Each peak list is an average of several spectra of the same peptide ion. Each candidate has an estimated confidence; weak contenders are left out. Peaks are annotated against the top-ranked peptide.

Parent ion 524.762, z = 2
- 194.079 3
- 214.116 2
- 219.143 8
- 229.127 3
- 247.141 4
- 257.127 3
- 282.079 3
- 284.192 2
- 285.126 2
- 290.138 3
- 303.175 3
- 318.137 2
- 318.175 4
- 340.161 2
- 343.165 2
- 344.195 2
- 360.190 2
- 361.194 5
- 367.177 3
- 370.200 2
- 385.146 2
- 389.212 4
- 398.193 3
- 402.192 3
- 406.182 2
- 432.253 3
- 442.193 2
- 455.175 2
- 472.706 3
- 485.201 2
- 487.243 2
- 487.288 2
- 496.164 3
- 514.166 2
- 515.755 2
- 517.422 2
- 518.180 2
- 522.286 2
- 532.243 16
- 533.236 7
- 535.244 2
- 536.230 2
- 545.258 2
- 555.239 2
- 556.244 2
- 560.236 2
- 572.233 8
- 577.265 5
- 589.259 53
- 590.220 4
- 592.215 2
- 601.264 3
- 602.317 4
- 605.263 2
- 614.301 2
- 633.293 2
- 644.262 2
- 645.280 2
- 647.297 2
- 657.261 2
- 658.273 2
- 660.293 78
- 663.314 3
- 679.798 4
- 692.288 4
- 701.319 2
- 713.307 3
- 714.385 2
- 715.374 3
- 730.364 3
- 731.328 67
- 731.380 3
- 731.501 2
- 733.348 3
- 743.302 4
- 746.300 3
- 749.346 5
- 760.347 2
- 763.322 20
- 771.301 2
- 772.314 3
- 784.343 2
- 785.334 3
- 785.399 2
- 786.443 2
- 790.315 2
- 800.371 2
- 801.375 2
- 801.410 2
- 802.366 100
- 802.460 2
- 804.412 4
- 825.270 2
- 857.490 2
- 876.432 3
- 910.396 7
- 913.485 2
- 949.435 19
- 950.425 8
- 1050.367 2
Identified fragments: 802.37 -> y10, 660.29 -> y8, 731.33 -> y9, 589.26 -> y7, 949.44 -> y11, 532.24 -> y6, 219.14 -> a2, 950.43 -> y11 13C, 572.23 -> y7-NH3, 318.18 -> b3, 389.21 -> b4, 247.14 -> b2, 785.33 -> b10-H2O, 229.13 -> b2-H2O, 713.31 -> y9-H2O, 303.18 -> y3, 214.12 -> internal-AAA, 784.34 -> y10-H2O, 360.19 -> y4, 343.17 -> y4-NH3, 515.76 -> p-H2O^2
Candidate: VFAAAGGDGGAR
Confidence: 99%
PTMs: none
Cleavages seen: 8 of 11
Order not fixed by the main ion series: G7-D8, G10-R12

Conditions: Organism: Zea mays. Precursor fragmentation: CID.